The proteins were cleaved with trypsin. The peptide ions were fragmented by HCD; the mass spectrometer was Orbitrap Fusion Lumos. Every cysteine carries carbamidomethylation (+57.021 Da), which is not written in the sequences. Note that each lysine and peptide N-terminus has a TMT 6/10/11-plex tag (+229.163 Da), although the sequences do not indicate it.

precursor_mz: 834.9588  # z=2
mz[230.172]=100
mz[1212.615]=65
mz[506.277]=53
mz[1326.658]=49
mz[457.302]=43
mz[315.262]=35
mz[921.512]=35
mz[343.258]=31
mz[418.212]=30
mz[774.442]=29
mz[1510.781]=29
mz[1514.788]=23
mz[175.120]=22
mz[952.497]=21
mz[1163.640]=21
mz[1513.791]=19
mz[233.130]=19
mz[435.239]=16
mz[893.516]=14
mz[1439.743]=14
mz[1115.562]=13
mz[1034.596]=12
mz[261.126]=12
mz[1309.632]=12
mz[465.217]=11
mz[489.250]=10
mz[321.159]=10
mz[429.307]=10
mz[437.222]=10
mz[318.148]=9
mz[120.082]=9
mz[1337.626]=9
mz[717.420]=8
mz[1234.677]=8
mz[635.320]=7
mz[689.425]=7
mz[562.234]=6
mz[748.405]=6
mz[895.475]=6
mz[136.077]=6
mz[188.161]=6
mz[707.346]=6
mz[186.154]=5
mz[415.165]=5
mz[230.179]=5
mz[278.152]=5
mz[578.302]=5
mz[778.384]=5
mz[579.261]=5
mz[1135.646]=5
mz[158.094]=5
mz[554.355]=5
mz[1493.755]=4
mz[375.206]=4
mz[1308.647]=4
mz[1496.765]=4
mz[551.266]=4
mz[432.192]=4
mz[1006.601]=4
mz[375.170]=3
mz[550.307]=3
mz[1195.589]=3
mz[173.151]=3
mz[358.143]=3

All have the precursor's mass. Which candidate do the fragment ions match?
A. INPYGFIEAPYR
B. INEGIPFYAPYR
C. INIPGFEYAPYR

Candidate A. Match counts for b and y ions: 19 for A, 9 for B and 9 for C.

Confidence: 99%
Fragment annotation: immonium F (120.082); immonium Y (136.077); y1-17 (158.094); y1 (175.120); tag ion (230.172); internal PY-28 (233.130); internal PY (261.126); a1 (315.262); internal PYG (318.148); y2-17 (321.159); b1 (343.258); internal NPY (375.170); y3-17 (418.212); a2 (429.307); internal NPYG (432.192); y3 (435.239); b2 (457.302); internal PYGF (465.217); y4-17 (489.250); y4 (506.277); b3 (554.355); internal PYGFI (578.302); y5 (635.320); a4 (689.425); internal PYGFIE (707.346); b4 (717.420); y6 (748.405); b5 (774.442); a6 (893.516); y7 (895.475); b6 (921.512); y8 (952.497); a7 (1006.601); b7 (1034.596); y9 (1115.562); a8 (1135.646); b8 (1163.640); y10-17 (1195.589); y10 (1212.615); b9 (1234.677); y11-18 (1308.647); y11-17 (1309.632); y11 (1326.658)